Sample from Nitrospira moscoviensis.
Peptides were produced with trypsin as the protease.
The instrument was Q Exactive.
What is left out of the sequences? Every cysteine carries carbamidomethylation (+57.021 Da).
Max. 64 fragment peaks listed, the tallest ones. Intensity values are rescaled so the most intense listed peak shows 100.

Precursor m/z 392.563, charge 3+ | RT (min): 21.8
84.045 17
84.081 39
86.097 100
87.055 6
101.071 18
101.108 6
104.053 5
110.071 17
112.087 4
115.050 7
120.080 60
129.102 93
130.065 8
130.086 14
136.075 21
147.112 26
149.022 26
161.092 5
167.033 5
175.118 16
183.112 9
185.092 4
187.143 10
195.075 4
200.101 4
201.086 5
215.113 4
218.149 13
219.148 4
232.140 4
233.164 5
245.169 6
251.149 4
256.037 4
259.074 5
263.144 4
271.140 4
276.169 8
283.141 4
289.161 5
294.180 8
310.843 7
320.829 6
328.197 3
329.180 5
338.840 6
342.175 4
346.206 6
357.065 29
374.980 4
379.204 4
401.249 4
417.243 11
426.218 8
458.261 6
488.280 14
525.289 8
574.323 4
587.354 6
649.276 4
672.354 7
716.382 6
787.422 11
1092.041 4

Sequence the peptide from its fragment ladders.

Given a precursor m/z of 392.563 and a charge of 3+, the neutral mass equals 1174.667 Da.

With water plus a proton (19.018) as the starting point, the y ladder from the C-terminus reads:
y1 147.112: +128.094 = K
y2 218.149: +71.037 = A
y3 346.206: +128.057 = Q
y4 417.243: +71.037 = A
y5 488.280: +71.037 = A
y6 587.354: +99.074 = V
y7 716.382: +129.028 = E
y8 787.422: +71.040 = A
Gap from the last y ion to MH+: 388.25 = a gap of unknown composition

Partial sequence: [388.25 Da]AEVAAQAK.

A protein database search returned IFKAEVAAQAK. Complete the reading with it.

Gap 388.25 -> IFK (388.247)
Calculated mass 1174.671 Da; observed 1174.667 Da.

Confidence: 99%
Fragment ions:
- y1, 147.112
- y2, 218.149
- y3, 346.206
- y4, 417.243
- y5, 488.280
- y6, 587.354
- y6++, 294.180
- y7, 716.382
- y8, 787.422
- y9++, 458.261
- y1-H2O, 129.102
- y1-NH3, 130.086
- y3-H2O, 328.197
- y3-NH3, 329.180
- a2, 233.164
- AAQ internal, 271.140
- AAQA internal, 342.175
- imm(E-H2O), 84.045
- imm(K-NH3), 84.081
- imm(L/I), 86.097
- imm(Q), 101.071
- imm(K), 101.108
- imm(F), 120.080